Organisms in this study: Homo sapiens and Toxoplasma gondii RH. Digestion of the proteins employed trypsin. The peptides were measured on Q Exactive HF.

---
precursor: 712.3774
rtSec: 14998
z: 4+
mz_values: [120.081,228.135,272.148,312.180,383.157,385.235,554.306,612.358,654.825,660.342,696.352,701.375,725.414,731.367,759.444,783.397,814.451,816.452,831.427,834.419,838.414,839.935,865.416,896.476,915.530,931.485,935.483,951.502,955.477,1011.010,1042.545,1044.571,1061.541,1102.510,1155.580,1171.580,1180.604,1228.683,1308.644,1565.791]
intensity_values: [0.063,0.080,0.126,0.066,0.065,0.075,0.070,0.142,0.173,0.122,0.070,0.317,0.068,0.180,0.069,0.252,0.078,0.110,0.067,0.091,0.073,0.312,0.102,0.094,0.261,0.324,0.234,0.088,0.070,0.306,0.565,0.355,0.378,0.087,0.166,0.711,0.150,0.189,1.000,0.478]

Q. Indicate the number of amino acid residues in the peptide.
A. Its length is 26 residues.

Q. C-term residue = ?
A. Arginine [R].

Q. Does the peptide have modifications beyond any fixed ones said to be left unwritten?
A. Negative.

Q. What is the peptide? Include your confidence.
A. VQVGDILTGGDIIGTVHENNLFLEHR (99%)

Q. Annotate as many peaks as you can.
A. [(1308.644, "y10"), (1171.580, "y9"), (1042.545, "y8"), (1565.791, "y13"), (1061.541, "y19(2+)"), (701.375, "y5"), (839.935, "y14(2+)"), (1011.010, "y18(2+)"), (783.397, "y13(2+)"), (654.825, "y10(2+)"), (896.476, "y15(2+)"), (951.502, "b19-NH3(2+)"), (228.135, "b2"), (814.451, "y6"), (554.306, "y4"), (725.414, "b7"), (831.427, "y14-NH3(2+)"), (312.180, "y2"), (120.081, "imm(F)")]

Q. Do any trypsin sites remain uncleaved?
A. Count: 0.

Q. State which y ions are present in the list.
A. y2, y4, y5, y6, y8, y9, y10, y13, y14, y15, y18 and y19.